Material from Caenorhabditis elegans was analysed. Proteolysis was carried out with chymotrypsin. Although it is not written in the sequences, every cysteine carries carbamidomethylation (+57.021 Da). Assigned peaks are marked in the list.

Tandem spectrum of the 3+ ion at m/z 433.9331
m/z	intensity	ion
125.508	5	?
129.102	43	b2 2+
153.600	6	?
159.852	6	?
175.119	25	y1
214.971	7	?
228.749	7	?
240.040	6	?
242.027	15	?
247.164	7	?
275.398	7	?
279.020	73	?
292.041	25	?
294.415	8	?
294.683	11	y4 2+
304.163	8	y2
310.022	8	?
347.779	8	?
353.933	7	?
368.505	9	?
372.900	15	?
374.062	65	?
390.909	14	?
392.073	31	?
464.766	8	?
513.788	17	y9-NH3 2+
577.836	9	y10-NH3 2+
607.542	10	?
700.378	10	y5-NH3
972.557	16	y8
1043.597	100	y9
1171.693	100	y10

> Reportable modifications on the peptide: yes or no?
No, none to report.

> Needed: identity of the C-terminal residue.
That is arginine (R).

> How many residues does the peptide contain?
It contains 11 residues.

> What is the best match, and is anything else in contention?
KKAAAIERKER (high, 99%)

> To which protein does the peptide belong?
CCHC-type domain-containing protein (CELE_F07E5.5, P91223), residues 66 to 76.